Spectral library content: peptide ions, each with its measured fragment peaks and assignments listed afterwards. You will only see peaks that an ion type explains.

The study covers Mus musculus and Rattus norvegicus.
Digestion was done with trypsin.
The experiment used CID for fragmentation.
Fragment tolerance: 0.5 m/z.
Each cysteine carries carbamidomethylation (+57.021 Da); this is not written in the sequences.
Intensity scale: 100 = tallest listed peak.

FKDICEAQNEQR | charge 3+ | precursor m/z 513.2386
276.2 (12.2%) [b2]
303.1 (20.5%) [y2]
332.6 (9.4%) [b5 2+]
373.3 (12.2%) [y6 2+ or b3-H2O]
397.3 (18.6%) [b6 2+]
432.5 (73.9%) [b7 2+]
546.3 (100.0%) [y4]
547.3 (14.9%) [y4 isotope]
554.0 (16.2%) [b9 2+]
618.3 (15.0%) [b10 2+]
631.9 (9.3%) [y10 2+]
657.3 (31.5%) [y5-NH3]
664.2 (27.2%) [b5]
674.2 (61.0%) [y5]
675.4 (9.6%) [y5 isotope]
682.4 (14.6%) [b11 2+]
745.4 (21.3%) [y6]
793.3 (23.4%) [b6]
864.4 (18.0%) [b7]
Estimated confidence: very high, 99%

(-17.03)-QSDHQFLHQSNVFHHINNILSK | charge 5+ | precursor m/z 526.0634
234.1 (3.9%) [y2]
347.2 (16.8%) [y3]
460.3 (3.8%) [y4]
538.5 (8.9%) [y9 2+]
564.0 (12.9%) [b14 3+]
574.4 (2.2%) [y5]
579.3 (4.0%) [b5]
609.5 (10.2%) [b15 3+]
612.0 (10.3%) [y10 2+]
653.4 (22.8%) [b11 2+]
685.3 (15.8%) [b17 3+]
703.0 (12.2%) [b12 2+]
723.3 (100.0%) [b18 3+]
Estimated confidence: very high, 99%

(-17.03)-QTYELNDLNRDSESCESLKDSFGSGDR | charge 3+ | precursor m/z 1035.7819
491.2 (14.2%) [y5]
505.2 (15.5%) [b4]
585.1 (11.4%) [y11 2+]
638.3 (21.0%) [y6]
725.4 (89.4%) [y7]
726.4 (47.8%) [y7 isotope]
840.4 (100.0%) [y8]
841.4 (58.0%) [y8 isotope]
847.4 (16.6%) [b7]
867.9 (23.5%) [y23 3+]
968.5 (55.4%) [y9]
1081.6 (13.2%) [y10]
1130.4 (34.8%) [y20 2+]
1168.7 (21.5%) [y11]
1187.8 (10.5%) [y21 2+]
1191.5 (45.8%) [b20 2+]
1230.7 (9.7%) [b10]
1297.7 (10.6%) [y12]
1298.7 (9.0%) [y12 isotope]
1345.7 (20.6%) [b11]
1544.7 (11.3%) [y14]
1545.8 (8.1%) [y14 isotope]
Estimated confidence: very high, 99%

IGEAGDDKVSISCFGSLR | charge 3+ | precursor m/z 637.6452
371.2 (8.4%) [b4]
432.2 (30.7%) [y4]
579.5 (100.0%) [y5]
580.4 (13.8%) [y5 isotope]
685.1 (23.1%) [y12 2+]
739.4 (28.1%) [y6]
742.6 (25.0%) [y13 2+]
771.1 (92.6%) [y14 2+]
806.6 (72.5%) [y15 2+]
826.4 (40.9%) [y7]
827.4 (11.9%) [y7 isotope]
871.2 (40.8%) [y16 2+]
899.7 (73.1%) [y17 2+]
1026.6 (8.6%) [y9]
Estimated confidence: very high, 99%

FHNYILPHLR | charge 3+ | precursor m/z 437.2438
175.1 (3.0%) [y1]
261.7 (23.6%) [y4 2+]
285.1 (15.7%) [b2]
288.2 (6.3%) [y2]
388.2 (19.6%) [y9 3+]
399.2 (5.3%) [b3]
513.3 (9.6%) [y8 2+]
522.3 (100.0%) [y4]
523.3 (10.7%) [y4 isotope]
562.2 (10.9%) [b4]
581.9 (3.3%) [y9 2+]
635.4 (14.5%) [y5]
675.3 (30.2%) [b5]
676.4 (3.4%) [b5 isotope]
748.5 (5.9%) [y6]
788.4 (10.2%) [b6]
789.5 (2.3%) [b6 isotope]
Estimated confidence: very high, 99%